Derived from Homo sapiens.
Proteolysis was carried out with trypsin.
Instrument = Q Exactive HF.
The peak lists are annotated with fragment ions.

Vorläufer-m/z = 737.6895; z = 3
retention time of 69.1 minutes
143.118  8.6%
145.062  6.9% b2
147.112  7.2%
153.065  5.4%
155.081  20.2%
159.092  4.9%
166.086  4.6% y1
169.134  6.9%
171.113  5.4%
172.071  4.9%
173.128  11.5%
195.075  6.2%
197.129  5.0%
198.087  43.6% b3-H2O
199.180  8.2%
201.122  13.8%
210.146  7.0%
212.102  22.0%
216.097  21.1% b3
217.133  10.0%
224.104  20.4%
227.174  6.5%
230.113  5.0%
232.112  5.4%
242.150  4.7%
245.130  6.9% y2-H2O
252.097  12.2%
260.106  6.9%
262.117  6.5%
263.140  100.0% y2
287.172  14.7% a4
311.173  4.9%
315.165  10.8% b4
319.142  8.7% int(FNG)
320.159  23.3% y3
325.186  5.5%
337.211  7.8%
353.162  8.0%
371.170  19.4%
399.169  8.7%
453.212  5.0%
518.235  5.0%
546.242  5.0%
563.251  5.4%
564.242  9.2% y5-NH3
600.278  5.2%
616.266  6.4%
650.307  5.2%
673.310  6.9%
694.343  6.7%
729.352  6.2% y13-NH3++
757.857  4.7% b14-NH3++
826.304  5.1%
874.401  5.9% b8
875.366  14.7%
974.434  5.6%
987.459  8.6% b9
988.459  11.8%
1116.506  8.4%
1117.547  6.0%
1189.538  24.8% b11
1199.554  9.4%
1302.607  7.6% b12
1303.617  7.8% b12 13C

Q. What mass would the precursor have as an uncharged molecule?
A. Using (m/z − 1.00728) × 3, the mass is 2210.047 Da.

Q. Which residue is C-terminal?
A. F = phenylalanine.

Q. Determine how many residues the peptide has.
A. It has 20 residues.

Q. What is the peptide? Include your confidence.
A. GSAVC[+57.0215]VYHLSDIQTVFNGPF - 99%

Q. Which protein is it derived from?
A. Semaphorin-3C (SEMA3C, Q99985), residues 334 to 353.

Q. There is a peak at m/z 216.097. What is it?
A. The signal at m/z 216.097 corresponds to b3, namely the first 3 residues (GSA), charge 1+.